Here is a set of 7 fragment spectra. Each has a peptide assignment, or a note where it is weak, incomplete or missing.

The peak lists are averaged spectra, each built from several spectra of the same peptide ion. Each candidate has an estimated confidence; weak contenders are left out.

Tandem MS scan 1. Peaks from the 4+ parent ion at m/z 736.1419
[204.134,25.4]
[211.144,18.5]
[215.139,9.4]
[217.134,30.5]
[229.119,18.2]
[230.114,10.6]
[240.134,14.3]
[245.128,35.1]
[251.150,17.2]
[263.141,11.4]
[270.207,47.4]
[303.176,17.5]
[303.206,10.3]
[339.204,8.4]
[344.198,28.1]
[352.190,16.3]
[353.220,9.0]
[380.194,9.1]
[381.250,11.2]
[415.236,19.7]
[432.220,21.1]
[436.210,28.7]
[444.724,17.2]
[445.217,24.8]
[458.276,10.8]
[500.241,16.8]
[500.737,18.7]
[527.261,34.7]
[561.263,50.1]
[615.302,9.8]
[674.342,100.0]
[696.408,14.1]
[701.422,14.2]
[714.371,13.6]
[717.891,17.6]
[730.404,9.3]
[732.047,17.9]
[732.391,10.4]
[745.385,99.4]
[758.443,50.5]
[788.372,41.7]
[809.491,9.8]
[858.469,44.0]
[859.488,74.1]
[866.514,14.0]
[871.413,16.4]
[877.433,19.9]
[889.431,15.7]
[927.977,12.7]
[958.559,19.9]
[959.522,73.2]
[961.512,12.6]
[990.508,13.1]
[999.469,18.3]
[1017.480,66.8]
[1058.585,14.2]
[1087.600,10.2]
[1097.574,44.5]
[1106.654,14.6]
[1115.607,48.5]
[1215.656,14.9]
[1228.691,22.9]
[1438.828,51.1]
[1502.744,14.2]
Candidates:
1. HLEFFN(+0.98)TQPFVAAPILGVTLALEEQR (moderate, 70%)
2. HLEFFNTQ(+0.98)PFVAAPILGVTLALEEQR (very weak, 30%)
Marked peaks (top candidate): 211.144 (int PI); 215.139 (int TL); 217.134 (int PF-CO); 230.114 (int TQ); 240.134 (int AAP); 245.128 (int PF); 251.150 (b2); 303.176 (y2); 339.204 (int VAAP); 344.198 (int PFV); 353.220 (int AAPI); 380.194 (b3); 381.250 (int PILG); 415.236 (int PFVA); 432.220 (y3); 500.241 (int LEEQ); 527.261 (b4); 561.263 (y4); 745.385 (y6); 858.469 (y7); 959.522 (y8); 1058.585 (y9); 1115.607 (y10); 1228.691 (y11); 1438.828 (y13)

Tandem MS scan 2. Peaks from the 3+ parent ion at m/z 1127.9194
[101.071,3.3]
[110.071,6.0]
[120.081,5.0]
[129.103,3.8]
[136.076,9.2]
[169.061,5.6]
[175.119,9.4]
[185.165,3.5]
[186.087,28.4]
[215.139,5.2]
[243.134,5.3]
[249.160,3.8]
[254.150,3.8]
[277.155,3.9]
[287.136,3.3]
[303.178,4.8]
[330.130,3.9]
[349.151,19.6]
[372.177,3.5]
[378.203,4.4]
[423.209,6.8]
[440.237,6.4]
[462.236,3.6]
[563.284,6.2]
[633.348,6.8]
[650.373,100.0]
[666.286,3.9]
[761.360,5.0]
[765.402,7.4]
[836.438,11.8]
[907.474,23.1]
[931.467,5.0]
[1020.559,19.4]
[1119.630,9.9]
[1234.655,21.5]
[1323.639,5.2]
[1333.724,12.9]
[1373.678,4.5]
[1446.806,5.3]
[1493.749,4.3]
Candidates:
1. GQYLTPSEHNPVGLLEEALVDVIAADPIHQR (very strong, 99%)
Order not shown by the fragments: G1-Q2, P6-V12, G13-L14, L15-A18, P27-I28
Marked peaks: 101.071 (imm(Q)); 110.071 (imm(H)); 136.076 (imm(Y)); 169.061 (b2-NH3); 175.119 (y1); 186.087 (b2); 215.139 (int LT); 243.134 (int LE); 249.160 (int YL-CO); 254.150 (int PVG); 277.155 (int YL); 303.178 (y2); 330.130 (int EEA); 349.151 (b3); 372.177 (int LEE); 378.203 (int YLT); 423.209 (y3-NH3); 440.237 (y3); 462.236 (b4); 563.284 (b5); 633.348 (y5-NH3); 650.373 (y5); 765.402 (y6); 836.438 (y7); 907.474 (y8); 1020.559 (y9); 1119.630 (y10); 1234.655 (y11); 1323.639 (b12); 1333.724 (y12); 1446.806 (y13); 1493.749 (b14)

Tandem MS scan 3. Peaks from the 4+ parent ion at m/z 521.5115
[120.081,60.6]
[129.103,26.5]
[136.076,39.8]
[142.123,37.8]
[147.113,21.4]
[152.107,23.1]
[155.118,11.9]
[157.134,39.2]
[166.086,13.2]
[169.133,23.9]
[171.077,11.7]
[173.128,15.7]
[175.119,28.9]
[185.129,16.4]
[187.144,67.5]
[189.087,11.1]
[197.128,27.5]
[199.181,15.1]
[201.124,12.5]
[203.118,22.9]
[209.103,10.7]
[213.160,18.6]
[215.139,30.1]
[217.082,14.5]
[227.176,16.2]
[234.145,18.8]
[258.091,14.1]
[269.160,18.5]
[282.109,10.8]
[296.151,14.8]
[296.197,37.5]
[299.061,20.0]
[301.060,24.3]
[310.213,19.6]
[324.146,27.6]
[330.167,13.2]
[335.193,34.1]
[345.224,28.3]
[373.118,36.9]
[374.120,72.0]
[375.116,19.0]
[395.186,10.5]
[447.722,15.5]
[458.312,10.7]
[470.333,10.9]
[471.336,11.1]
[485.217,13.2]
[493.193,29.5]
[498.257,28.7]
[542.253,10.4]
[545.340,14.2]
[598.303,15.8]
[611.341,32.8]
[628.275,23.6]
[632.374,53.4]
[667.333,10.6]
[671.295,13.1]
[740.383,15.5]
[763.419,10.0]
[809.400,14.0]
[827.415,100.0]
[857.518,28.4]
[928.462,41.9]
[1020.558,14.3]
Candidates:
1. HWAFEPDKEDPVSSLGIR (very strong, 99%)
Order not shown by the fragments: H1-W2, P6-D10, P11-V12, G16-I17
Marked peaks: 120.081 (imm(F)); 175.119 (y1); 189.087 (b3-H2O²⁺); 296.151 (a2); 324.146 (b2); 345.224 (y3); 395.186 (b3); 458.312 (y4); 542.253 (b4); 545.340 (y5); 628.275 (b10²⁺); 632.374 (y6); 671.295 (b5)

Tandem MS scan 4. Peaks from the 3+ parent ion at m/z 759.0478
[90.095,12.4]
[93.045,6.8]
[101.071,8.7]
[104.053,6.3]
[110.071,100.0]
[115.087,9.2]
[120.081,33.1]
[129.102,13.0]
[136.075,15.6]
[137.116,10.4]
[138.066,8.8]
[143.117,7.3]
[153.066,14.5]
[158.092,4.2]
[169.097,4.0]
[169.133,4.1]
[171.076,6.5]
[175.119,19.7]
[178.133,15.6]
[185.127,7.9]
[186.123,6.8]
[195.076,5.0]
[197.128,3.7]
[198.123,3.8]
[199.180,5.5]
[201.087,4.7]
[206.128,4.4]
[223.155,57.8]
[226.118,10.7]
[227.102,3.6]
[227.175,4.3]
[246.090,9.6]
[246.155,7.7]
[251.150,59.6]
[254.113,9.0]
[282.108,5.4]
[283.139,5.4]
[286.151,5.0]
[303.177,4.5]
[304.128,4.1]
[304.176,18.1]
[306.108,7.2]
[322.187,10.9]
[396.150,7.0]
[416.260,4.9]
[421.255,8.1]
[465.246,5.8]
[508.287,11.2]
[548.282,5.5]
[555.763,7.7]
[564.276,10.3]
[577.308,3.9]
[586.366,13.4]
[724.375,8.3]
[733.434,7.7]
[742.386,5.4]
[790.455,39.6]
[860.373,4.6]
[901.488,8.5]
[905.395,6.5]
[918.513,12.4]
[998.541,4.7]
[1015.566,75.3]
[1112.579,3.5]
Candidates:
1. HLAVSSFSMENPQGFGLLQRG (strong, 85%)
2. HLAVSSFSMENPGQFGLLQRG (very weak, 5%)
Order not shown by the fragments: H1-L2, S6-F7, S8-G14, F15-G16, L17-G21
Marked peaks (top candidate): 101.071 (imm(Q)); 104.053 (imm(M)); 110.071 (imm(H)); 120.081 (imm(F)); 185.127 (int LA); 198.123 (int PQ-CO); 199.180 (int LL-CO); 223.155 (a2); 226.118 (int PQ); 227.175 (int LL); 251.150 (b2); 283.139 (int PQG); 304.176 (b3-H2O); 322.187 (b3); 421.255 (b4); 508.287 (b5); 577.308 (b6-H2O); 586.366 (y5); 724.375 (b7-H2O); 742.386 (b7); 790.455 (y7)

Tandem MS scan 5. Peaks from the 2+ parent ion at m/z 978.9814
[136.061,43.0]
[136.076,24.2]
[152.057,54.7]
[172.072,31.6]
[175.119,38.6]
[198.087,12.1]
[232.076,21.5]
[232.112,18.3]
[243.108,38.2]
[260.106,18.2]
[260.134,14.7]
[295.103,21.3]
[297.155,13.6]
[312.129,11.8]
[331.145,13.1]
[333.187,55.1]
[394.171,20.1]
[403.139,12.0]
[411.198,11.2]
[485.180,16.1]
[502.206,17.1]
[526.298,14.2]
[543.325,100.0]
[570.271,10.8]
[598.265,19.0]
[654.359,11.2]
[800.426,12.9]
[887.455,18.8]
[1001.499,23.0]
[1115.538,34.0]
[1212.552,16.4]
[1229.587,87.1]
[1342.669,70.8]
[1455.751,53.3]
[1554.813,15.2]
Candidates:
1. GNAC(+57.02)VLLNNNSEQPIGTR (very strong, 99%)
Order not shown by the fragments: G1-N2, E12-Q13, P14-I15, G16-T17
Marked peaks: 172.072 (b2); 175.119 (y1); 232.076 (int AC(+57.02)); 232.112 (int C(+57.02)V-CO); 243.108 (b3); 260.106 (int C(+57.02)V); 331.145 (int AC(+57.02)V); 333.187 (y3); 403.139 (b4); 485.180 (b5-NH3); 502.206 (b5); 526.298 (y5-NH3); 543.325 (y5); 598.265 (b6-NH3); 654.359 (y6-NH3); 800.426 (y7); 887.455 (y8); 1001.499 (y9); 1115.538 (y10); 1212.552 (y11-NH3); 1229.587 (y11); 1342.669 (y12); 1455.751 (y13); 1554.813 (y14)

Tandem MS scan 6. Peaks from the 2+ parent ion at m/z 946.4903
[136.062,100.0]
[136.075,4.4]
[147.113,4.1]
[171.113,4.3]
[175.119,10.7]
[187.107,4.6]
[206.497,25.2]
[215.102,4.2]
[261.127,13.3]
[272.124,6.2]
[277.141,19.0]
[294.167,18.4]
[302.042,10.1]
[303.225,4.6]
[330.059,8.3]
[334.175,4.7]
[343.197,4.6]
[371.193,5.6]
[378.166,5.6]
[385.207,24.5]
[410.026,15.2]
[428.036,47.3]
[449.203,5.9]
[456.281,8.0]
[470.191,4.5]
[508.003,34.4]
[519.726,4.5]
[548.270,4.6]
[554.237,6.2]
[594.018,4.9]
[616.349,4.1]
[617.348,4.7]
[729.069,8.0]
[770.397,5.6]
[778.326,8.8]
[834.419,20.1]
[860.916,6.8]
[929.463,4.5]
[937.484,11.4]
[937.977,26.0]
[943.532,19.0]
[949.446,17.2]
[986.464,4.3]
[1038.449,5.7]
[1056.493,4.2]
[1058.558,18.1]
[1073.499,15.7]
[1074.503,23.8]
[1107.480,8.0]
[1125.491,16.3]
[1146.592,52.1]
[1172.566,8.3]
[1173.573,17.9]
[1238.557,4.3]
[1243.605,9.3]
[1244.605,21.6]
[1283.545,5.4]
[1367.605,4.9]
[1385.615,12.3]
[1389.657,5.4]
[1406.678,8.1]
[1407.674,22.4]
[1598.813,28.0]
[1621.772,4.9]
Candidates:
1. HRPQSLDDVINQTVNR (strong, 90%)
Order not shown by the fragments: H1-R2, P3-D7, V9-N15
Marked peaks: 175.119 (y1); 277.141 (b2-NH3); 294.167 (b2); 834.419 (b7); 937.484 (p-H2O²⁺); 937.977 (p-NH3²⁺); 943.532 (y8); 949.446 (b8); 1058.558 (y9); 1598.813 (y14)

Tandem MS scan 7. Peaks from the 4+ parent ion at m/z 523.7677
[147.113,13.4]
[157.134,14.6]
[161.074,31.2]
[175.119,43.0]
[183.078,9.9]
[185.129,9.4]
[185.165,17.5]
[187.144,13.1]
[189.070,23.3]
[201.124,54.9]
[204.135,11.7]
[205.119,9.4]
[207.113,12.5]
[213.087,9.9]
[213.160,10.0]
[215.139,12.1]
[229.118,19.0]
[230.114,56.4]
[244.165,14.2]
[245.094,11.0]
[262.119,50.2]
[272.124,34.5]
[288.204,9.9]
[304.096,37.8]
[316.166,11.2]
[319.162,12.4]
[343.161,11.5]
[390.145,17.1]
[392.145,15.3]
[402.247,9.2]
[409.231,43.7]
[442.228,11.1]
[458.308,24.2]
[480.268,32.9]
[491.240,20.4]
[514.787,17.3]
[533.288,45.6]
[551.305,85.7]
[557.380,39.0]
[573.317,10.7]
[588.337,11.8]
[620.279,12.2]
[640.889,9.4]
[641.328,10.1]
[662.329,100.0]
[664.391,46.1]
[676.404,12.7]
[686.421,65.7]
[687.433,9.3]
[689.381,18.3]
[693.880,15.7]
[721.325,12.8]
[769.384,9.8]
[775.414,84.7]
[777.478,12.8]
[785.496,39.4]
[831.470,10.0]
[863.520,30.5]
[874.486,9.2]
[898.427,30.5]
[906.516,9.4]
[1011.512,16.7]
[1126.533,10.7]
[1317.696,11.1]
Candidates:
1. GMDIGTAKPN(+0.98)AEELLAAPHR (strong, 90%)
Order not shown by the fragments: G1-M2, I4-E12, P18-H19
Marked peaks: 161.074 (a2); 175.119 (y1); 189.070 (b2); 205.119 (y3²⁺); 230.114 (int GTA); 304.096 (b3); 409.231 (y3); 480.268 (y4); 551.305 (y5); 664.391 (y6); 777.478 (y7); 906.516 (y8)

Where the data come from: The sample was obtained from Escherichia coli. The method of fragmentation was HCD.